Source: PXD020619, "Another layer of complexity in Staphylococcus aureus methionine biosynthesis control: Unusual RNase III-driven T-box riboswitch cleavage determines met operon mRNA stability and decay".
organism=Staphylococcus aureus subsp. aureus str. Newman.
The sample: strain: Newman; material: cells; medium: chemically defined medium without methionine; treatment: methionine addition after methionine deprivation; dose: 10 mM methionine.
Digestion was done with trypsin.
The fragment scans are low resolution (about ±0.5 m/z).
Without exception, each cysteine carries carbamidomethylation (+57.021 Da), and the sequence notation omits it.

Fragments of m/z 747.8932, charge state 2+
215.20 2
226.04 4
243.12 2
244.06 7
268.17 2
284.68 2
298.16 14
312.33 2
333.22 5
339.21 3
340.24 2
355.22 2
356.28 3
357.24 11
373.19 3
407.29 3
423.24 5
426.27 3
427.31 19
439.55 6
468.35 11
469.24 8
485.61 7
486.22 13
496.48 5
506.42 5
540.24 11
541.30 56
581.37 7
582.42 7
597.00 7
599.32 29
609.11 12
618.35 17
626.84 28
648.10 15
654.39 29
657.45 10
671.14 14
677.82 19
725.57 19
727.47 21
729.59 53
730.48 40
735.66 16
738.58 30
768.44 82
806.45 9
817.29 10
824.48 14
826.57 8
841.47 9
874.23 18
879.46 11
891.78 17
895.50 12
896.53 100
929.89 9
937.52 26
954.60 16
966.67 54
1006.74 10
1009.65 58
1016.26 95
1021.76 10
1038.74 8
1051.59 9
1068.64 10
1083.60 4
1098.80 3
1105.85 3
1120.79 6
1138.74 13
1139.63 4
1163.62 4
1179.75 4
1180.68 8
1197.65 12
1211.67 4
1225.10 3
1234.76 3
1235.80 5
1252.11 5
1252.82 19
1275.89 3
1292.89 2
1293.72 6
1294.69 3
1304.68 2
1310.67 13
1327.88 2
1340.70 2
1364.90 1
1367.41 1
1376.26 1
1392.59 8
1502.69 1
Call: IENELQNLNELR(+10.01)
How sure: 99%
Close rivals: none close
Modifications: a heavy SILAC label on R12
Calculated mass: 1493.7713 Da
Error: +0.3 ppm
Bond coverage: 10 of 11
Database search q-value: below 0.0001
From protein: Uncharacterized protein (NWMN_0414, A0A0H3K716)
Residues: 23-34
Neutral mass: 1493.772 Da
Residues whose order the peaks leave open: I1-E2
Labelled peaks: 896.53 y7, 768.44 y6, 1009.65 y8, 541.30 y4, 654.39 y5, 599.32 b5, 626.84 y10^2+, 937.52 b8-17, 727.47 b6, 427.31 y3, 1252.82 y10, 954.60 b8, 298.16 y2, 824.48 b7-17, 486.22 b4, 1138.74 y9, 1310.67 b11, 1197.65 b10, 357.24 b3, 879.46 y7-17, 468.35 b4-18, 1068.64 b9, 1051.59 b9-17, 841.47 b7, 1180.68 b10-17, 582.42 b5-17, 581.37 b5-18, 1120.79 y9-18, 1293.72 b11-17, 1139.63 y9 isotope, 1179.75 b10-18, 339.21 b3-18, 1294.69 b11-17 isotope, 1234.76 y10-18, 243.12 b2, 215.20 a2